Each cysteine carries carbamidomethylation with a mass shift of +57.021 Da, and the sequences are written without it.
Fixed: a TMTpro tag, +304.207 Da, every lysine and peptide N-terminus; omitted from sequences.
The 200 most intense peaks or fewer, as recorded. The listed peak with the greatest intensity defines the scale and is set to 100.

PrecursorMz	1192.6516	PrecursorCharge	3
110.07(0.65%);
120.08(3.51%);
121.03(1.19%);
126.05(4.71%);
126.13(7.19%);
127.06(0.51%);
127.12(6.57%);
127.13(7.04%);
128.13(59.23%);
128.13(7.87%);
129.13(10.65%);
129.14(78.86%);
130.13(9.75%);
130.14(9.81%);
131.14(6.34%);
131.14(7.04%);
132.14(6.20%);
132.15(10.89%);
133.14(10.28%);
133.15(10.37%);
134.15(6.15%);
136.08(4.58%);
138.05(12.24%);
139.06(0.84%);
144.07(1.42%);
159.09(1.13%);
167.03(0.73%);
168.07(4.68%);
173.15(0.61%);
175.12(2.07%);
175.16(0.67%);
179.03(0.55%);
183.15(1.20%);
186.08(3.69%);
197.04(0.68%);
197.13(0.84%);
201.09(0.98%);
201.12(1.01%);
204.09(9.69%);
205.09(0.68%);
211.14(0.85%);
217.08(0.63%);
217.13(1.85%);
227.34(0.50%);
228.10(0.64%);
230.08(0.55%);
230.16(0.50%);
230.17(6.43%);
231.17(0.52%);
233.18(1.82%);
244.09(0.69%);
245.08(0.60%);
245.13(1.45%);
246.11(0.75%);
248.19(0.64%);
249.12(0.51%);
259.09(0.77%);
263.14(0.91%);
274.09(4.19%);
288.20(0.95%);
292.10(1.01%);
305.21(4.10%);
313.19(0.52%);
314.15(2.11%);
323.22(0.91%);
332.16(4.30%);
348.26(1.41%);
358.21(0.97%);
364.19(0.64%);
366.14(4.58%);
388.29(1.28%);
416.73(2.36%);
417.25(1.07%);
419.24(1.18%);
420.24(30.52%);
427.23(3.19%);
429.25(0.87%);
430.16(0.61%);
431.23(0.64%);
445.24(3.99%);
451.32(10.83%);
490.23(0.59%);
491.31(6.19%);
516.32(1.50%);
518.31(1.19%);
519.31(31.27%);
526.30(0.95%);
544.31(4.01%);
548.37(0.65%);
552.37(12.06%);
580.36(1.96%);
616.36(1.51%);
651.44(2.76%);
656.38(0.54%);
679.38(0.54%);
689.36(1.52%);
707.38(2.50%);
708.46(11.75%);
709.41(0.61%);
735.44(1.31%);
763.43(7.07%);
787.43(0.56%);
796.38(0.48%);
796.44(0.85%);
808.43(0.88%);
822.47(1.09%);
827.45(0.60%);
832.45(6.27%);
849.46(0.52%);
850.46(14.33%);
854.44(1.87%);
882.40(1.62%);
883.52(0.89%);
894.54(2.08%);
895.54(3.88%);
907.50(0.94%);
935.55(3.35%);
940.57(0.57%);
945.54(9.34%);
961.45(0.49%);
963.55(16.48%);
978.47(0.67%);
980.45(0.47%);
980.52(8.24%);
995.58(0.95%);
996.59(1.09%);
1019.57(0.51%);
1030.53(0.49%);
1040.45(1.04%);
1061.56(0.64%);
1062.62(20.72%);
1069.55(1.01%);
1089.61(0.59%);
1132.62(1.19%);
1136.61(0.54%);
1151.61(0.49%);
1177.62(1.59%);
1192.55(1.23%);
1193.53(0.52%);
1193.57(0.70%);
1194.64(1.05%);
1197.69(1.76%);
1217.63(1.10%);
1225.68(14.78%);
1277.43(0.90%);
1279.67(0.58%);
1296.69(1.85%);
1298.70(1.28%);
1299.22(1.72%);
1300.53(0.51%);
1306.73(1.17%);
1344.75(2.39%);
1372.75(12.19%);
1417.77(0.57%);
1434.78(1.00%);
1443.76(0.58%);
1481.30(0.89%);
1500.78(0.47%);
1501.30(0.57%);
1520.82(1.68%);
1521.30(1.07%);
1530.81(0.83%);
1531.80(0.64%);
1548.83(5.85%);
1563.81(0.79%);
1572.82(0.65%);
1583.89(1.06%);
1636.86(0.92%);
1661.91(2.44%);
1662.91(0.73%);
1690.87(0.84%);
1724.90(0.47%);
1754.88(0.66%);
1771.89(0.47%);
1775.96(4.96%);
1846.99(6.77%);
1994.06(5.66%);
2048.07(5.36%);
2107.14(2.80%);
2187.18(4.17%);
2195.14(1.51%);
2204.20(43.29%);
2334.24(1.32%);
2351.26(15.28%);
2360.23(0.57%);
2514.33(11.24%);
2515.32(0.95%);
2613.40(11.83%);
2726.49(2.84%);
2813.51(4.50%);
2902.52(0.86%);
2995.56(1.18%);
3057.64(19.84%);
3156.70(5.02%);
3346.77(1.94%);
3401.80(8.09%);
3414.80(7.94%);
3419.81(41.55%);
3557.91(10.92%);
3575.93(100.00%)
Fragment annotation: 451.32: y1; 580.36: y2; 709.41: y3; 796.44: y4; 980.52: y6; 1306.73: y9; 1434.78: y10; 1548.83: y11; 1661.91: y12; 1775.96: y13; 1846.99: y14; 1994.06: y15; 2107.14: y16; 2204.20: y17; 2351.26: y18; 2514.33: y19; 2613.40: y20; 2726.49: y21; 2813.51: y22; 3057.64: y24; 3156.70: y25; 420.24: b1; 519.31: b2; 616.36: b3; 763.43: b4; 850.46: b5; 963.55: b6; 1062.62: b7; 1225.68: b8; 1372.75: b9; 1417.77: y10-NH3; 1530.81: y11-H2O; 1531.80: y11-NH3; 2187.18: y17-NH3; 2334.24: y18-NH3; 1520.82: y24-NH3^2; 832.45: b5-H2O; 945.54: b6-H2O; 491.31: a2; 735.44: a4; 822.47: a5; 935.55: a6; 1197.69: a8; 1344.75: a9; 3575.93: p; 183.15: int. PL-CO; 197.13: int. VP; 201.12: int. SI; 211.14: int. PL; 217.08: int. SE; 217.13: int. PF-CO; 245.13: int. PF; 259.09: int. EE; 263.14: int. VY; 314.15: int. PFS-H2O; 332.16: int. PFS; 358.21: int. FPL; 429.25: int. PLFA; 431.23: int. VPFS; 445.24: int. PFSI; 544.31: int. PFSIV; 656.38: int. PLFANL; 707.38: int. PFSIVY; 120.08: immonium F; 136.08: immonium Y; 305.21: whole tag; 126.13: reporter ion; 127.12: reporter ion; 127.13: reporter ion; 128.13: reporter ion; 128.13: reporter ion; 129.13: reporter ion; 129.14: reporter ion; 130.13: reporter ion; 130.14: reporter ion; 131.14: reporter ion; 131.14: reporter ion; 132.14: reporter ion; 132.15: reporter ion; 133.14: reporter ion; 133.15: reporter ion; 134.15: reporter ion; 1662.91: y12 13C; 2515.32: y19 13C
Best match: DVPFSIVYFPLFANLNQLGRPSSEEK, 0.99
Mods: only the fixed ones
Molecular formula: C154[13C]14H257N35[15N]4O46
Backbone bonds with an ion: 22 of 25
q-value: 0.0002
Organism: Rattus norvegicus
Residues whose order the peaks leave open: L18-R20, P21-S22

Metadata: The sample comes from Rattus norvegicus. Experimental condition: material: hippocampus; time: young adult (8 weeks old at start); tmt mix: ethanol gavage and water gavage rats; fraction: 23. Digestion of the proteins employed trypsin. Data acquired on Q Exactive HF.